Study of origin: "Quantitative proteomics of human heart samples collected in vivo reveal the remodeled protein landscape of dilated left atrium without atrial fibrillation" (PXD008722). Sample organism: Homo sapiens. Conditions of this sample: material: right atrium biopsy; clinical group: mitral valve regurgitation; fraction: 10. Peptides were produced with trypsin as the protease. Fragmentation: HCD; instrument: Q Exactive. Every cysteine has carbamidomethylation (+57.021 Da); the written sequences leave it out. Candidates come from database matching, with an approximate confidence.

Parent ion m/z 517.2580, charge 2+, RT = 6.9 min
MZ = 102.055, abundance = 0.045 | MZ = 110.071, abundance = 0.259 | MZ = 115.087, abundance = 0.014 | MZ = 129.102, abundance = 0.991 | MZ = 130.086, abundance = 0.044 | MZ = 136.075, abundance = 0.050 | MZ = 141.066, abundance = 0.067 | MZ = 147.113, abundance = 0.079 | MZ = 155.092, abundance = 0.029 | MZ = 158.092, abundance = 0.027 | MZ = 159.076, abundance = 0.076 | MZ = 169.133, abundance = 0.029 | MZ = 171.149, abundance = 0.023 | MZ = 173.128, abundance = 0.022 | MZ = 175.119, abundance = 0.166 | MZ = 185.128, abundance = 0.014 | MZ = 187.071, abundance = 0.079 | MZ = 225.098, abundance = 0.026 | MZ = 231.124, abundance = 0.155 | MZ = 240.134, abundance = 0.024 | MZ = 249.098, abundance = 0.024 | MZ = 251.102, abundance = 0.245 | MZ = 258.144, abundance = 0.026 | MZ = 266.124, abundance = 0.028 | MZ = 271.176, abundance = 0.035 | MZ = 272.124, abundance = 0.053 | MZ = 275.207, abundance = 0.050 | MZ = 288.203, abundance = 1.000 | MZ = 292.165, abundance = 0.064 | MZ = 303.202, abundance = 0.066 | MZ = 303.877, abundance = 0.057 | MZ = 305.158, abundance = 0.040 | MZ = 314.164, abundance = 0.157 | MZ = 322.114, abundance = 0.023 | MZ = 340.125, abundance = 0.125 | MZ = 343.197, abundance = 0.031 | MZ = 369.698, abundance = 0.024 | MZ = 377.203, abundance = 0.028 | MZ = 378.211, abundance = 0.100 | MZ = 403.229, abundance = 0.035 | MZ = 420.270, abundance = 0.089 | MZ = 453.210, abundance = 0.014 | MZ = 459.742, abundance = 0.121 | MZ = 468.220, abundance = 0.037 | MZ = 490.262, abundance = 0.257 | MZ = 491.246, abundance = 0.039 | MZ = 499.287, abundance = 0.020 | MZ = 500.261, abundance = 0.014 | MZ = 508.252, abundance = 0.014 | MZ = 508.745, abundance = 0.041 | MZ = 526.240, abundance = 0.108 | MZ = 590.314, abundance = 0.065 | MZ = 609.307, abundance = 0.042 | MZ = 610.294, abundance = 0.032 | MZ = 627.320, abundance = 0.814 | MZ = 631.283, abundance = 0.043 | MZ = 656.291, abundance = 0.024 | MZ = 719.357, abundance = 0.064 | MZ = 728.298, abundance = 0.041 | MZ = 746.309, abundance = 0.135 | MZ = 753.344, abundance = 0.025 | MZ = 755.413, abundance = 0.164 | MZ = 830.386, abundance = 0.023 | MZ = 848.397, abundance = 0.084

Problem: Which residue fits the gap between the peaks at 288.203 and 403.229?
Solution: Gap of 115.026 observed, consistent with residue mass 115.027 for aspartate (D).

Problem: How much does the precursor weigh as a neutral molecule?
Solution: Take the m/z, subtract 1.00728, multiply what remains by 2, and you get 1032.501 Da.

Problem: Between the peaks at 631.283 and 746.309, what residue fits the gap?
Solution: The gap comes to 115.026. The residue that fits is aspartate (D), residue mass 115.027.

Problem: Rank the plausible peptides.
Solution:
* DYKHSDLR (very high)

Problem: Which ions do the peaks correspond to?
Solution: 288.203 y2, 627.320 y5, 110.071 immonium H, 490.262 y4, 251.102 a2, 175.119 y1, 755.413 y6, 314.164 y5(2+), 746.309 b6, 340.125 internal HSD, 459.742 y7(2+), 526.240 b4-H2O, 378.211 y6(2+), 292.165 internal YK, 136.075 immonium Y, 631.283 b5, 609.307 y5-H2O, 508.745 p-NH3(2+), 728.298 b6-H2O, 305.158 y5-H2O(2+), 468.220 internal KHSD, 271.176 y2-NH3, 403.229 y3, 610.294 y5-NH3, 158.092 y1-NH3, 225.098 internal HS, 369.698 y6-NH3(2+), 322.114 internal HSD-H2O, 508.252 p-H2O(2+), 453.210 internal HSDL

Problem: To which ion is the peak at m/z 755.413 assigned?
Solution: The signal at m/z 755.413 is annotated y6: the last 6 residues (KHSDLR), charge 1+.

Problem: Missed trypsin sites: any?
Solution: Yes; the enzyme missed 1, after K3.